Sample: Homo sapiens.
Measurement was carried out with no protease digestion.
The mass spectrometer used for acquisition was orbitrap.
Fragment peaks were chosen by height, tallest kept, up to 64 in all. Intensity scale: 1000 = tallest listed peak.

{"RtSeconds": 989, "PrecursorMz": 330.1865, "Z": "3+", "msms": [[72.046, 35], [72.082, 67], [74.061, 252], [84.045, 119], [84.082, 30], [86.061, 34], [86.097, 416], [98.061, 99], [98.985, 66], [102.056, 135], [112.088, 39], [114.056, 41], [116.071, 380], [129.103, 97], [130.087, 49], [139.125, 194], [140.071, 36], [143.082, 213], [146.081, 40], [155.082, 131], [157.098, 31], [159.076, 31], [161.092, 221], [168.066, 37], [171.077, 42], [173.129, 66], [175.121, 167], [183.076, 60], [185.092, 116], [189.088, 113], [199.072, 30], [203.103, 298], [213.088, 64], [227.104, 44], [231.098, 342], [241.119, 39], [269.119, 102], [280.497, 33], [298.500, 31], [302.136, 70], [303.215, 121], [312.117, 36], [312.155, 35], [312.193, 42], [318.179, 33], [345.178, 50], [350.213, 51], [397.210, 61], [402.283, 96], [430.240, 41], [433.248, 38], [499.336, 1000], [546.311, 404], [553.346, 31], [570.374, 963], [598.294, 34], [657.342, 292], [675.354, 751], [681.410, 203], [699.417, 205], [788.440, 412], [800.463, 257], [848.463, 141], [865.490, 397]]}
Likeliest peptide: STTEAPVKR
Estimated confidence: 99%
PTMs: none; Calculated mass: 987.5349 Da; Precursor mass error: +2.8 ppm; Bonds covered: 7 of 8; Source protein: RNA-binding protein FXR2 (FXR2, P51116); Position in protein: 182-190; Protein's organism: Homo sapiens; Observed mass: 987.538 Da; Residues whose order the peaks leave open: S1-T2
Peak labels: [(175.121, "y(1)"), (303.215, "y(2)"), (402.283, "y(3)"), (499.336, "y(4)"), (570.374, "y(5)"), (699.417, "y(6)"), (350.213, "y(6)++"), (800.463, "y(7)"), (189.088, "b(2)"), (553.346, "y(5)-NH3"), (681.410, "y(6)-H2O"), (171.077, "b(2)-H2O"), (161.092, "a(2)"), (302.136, "internal TEA"), (397.210, "internal EAPV"), (72.082, "immonium V"), (74.061, "immonium T"), (84.045, "immonium E-H2O"), (84.082, "immonium K-NH3"), (102.056, "immonium E"), (112.088, "immonium R-NH3")]